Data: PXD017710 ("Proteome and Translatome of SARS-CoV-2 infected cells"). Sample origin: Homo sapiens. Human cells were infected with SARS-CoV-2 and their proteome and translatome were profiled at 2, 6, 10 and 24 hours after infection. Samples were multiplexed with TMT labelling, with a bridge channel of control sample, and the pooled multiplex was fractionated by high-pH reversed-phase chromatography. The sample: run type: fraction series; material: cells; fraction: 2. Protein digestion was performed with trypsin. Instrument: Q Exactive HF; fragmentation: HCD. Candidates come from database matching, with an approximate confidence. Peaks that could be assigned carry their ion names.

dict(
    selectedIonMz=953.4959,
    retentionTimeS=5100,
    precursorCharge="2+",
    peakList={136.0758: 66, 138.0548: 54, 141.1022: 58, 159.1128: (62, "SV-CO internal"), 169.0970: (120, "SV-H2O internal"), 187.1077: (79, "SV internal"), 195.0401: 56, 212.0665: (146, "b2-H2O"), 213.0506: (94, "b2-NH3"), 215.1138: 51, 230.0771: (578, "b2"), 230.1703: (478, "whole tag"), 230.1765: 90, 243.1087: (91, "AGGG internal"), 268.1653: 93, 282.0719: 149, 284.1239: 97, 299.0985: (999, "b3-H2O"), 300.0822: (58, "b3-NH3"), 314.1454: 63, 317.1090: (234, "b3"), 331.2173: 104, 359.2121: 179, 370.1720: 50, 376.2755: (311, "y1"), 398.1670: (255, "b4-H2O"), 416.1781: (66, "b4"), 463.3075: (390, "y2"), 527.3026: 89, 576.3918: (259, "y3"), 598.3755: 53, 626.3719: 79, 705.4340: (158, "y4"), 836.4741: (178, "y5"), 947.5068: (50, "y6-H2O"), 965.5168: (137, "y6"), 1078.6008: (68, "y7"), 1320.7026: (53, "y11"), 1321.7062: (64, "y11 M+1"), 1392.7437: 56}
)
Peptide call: NDSVVAGGGAIEMELSK(+229.16) [high]
Modified residues: a TMT 6/10/11-plex tag on K17; Elemental formula: C77[13C]4H137N20[15N]O29S; Theoretical neutral mass: 1904.9716 Da; Precursor error: +2.9 ppm; Cleavages seen: 11 of 16; Protein: T-complex protein 1 subunit eta (CCT7, Q99832); Protein positions: 402-418; Order not shown by the fragments: N1-D2, V5-A6, G7-A10